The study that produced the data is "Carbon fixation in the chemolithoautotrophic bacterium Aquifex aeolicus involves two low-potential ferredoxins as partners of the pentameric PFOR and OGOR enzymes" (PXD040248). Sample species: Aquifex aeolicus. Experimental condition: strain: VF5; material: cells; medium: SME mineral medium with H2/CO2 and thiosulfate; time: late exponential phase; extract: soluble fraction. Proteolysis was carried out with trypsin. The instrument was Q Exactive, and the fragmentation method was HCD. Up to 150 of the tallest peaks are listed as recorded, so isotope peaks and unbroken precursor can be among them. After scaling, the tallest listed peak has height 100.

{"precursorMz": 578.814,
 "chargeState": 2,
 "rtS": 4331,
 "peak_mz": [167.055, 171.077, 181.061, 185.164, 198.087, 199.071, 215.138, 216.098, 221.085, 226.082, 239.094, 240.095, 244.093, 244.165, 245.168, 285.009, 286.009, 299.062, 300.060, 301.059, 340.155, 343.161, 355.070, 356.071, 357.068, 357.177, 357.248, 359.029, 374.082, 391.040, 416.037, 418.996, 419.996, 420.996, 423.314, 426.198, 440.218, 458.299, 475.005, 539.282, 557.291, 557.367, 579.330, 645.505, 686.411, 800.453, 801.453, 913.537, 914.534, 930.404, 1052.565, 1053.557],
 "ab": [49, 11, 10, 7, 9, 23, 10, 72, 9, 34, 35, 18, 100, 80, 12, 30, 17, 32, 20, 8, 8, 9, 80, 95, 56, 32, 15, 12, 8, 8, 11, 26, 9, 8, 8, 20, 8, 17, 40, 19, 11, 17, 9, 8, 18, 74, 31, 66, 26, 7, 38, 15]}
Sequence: NEINEVTLPK [0.99]
Theoretical neutral mass: 1155.6136 Da | Explained intensity: 44% | Protein: Quinolinate synthase (nadA, O67730) | Position in protein: 296-305 | Taxon: Aquifex aeolicus | Neutral mass: 1155.613 Da | Residues whose order the peaks leave open: N1-E2, P9-K10
Identified fragments: 215.138 int. TL; 216.098 a2+; 226.082 b2-H2O+; 244.093 b2+; 244.165 y2+; 245.168 y2+ isotope; 340.155 b3-NH3+; 343.161 int. NEV; 357.177 b3+; 357.248 y3+; 458.299 y4+; 557.367 y5+; 686.411 y6+; 800.453 y7+; 801.453 y7+ isotope; 913.537 y8+; 914.534 y8+ isotope